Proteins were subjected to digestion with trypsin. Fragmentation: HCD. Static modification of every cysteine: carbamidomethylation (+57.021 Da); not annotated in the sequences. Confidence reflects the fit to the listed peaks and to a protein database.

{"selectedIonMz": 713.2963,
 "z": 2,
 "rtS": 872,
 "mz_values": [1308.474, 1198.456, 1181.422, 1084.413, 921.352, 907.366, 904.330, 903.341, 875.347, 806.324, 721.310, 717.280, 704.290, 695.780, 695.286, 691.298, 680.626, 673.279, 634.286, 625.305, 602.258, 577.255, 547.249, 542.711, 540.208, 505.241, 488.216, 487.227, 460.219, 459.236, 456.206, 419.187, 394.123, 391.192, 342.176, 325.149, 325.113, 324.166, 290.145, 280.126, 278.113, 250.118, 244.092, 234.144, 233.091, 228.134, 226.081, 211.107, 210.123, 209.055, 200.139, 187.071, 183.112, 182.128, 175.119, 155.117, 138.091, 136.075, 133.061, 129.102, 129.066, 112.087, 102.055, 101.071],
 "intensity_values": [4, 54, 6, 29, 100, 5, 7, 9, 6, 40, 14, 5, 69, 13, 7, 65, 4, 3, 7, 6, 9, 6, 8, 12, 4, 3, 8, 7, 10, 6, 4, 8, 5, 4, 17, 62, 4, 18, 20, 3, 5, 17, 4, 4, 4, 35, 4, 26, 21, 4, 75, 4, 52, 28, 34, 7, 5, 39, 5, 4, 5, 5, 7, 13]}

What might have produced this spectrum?
QVNYN[+0.9840]DGSQEDR
Assignment confidence: near certain
Close rivals: n/a

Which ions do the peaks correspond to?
[(175.12, "y1"), (290.15, "y2"), (419.19, "y3"), (547.25, "y4"), (691.30, "y6"), (806.32, "y7"), (921.35, "y8"), (1084.41, "y9"), (542.71, "y9^2"), (1198.46, "y10"), (228.13, "b2"), (342.18, "b3"), (505.24, "b4"), (903.34, "y8-H2O"), (904.33, "y8-NH3"), (1181.42, "y10-NH3"), (210.12, "b2-H2O"), (211.11, "b2-NH3"), (324.17, "b3-H2O"), (325.15, "b3-NH3"), (487.23, "b4-H2O"), (488.22, "b4-NH3"), (602.26, "b5-H2O"), (717.28, "b6-H2O"), (101.07, "a1"), (200.14, "a2"), (704.29, "prec-H2O^2"), (250.12, "int. NY-CO"), (278.11, "int. NY"), (394.12, "int. YN[+0.9840]D"), (102.06, "imm(E)"), (112.09, "imm(R-NH3)"), (136.08, "imm(Y)")]

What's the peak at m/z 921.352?
The peak at m/z 921.352 comes from y8, that is, the last 8 residues (NDGSQEDR), charge 1+.